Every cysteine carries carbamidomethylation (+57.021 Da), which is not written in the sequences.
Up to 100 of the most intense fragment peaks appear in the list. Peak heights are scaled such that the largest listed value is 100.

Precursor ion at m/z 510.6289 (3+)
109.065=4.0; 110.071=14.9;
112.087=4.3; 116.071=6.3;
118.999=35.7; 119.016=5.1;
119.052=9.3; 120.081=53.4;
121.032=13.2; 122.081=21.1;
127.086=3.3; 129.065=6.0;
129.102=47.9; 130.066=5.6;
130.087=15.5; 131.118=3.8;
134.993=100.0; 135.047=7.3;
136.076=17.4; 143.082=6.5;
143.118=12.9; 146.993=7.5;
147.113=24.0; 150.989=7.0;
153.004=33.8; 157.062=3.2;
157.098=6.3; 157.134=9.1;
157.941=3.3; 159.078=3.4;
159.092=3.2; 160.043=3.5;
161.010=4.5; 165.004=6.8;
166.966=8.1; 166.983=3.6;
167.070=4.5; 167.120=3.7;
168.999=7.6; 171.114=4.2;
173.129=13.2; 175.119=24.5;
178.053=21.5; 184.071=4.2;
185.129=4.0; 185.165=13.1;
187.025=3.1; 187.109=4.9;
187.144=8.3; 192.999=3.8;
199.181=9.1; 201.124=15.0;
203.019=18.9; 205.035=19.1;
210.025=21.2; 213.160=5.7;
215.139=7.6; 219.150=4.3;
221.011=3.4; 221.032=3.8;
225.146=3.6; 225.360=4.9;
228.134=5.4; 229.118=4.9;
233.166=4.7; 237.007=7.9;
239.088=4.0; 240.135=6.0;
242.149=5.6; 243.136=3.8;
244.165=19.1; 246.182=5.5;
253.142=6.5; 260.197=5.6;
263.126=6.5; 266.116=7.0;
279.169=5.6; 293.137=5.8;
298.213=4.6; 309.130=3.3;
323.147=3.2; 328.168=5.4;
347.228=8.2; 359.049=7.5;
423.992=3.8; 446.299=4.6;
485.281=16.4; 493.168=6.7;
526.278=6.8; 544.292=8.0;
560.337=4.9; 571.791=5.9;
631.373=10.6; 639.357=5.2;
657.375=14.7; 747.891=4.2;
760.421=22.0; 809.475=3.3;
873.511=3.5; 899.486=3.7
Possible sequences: {"KWQTLIEANVTVK": 0.99}
Modified residues: none
Molecular formula: C70H116N18O20
Precursor mass error: +2.3 ppm
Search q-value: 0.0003
Neutral mass: 1528.865 Da
Order not shown by the fragments: K1-T4
Peak annotations: 129.102 y(1)-H2O, 147.113 y(1), 760.421 y(7), 485.281 y(9)-NH3++, 130.087 y(1)-NH3, 657.375 b(5), 631.373 y(6), 347.228 y(3), 544.292 b(4), 215.139 y(4)-NH3++, 526.278 b(4)-H2O, 246.182 y(2), 639.357 b(5)-H2O, 560.337 y(5), 446.299 y(4), 899.486 b(7), 873.511 y(8), 159.092 imm. W

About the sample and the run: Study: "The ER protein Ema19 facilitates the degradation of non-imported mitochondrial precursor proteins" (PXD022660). Species in the dataset: Chlamydomonas reinhardtii and Saccharomyces cerevisiae. Conditions of this sample: material: cell lysate; medium: full medium with 2% glucose; extract: GFP-Trap co-immunoprecipitation, on-bead tryptic digest. For digestion, trypsin was used. The instrument in this experiment was Q Exactive HF. Multiply charged fragments may be listed at their singly charged m/z, since the data were charge-deconvoluted.